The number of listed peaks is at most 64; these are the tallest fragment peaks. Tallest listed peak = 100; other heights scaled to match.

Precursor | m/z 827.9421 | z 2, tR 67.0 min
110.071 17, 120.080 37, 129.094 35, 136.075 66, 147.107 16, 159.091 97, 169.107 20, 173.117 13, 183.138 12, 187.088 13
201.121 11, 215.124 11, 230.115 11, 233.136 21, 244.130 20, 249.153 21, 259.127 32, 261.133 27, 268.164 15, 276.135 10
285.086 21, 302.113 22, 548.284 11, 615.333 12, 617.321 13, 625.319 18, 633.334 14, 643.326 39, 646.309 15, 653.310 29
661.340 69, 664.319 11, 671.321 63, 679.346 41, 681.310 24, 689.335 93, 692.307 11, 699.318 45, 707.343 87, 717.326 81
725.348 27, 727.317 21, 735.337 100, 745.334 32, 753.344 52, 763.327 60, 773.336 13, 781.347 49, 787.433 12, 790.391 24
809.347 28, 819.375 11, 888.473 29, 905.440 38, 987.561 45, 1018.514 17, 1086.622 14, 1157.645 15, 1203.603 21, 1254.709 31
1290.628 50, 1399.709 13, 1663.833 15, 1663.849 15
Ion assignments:
617.321	y6
787.433	y8
888.473	y9
987.561	y10
1086.622	y11
1157.645	y12
1254.709	y13
244.130	y2-NH3
159.091	immonium W
Top hit: VDWPAVVTVAADLGNK (probable, 90%)
Molecular formula: C75H119N19O23; Mass error: -1.8 ppm; Observed mass: 1653.870 Da; Order not fixed by the main ion series: V1-W3, V9-A10, A11-K16

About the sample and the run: The digesting enzyme was trypsin.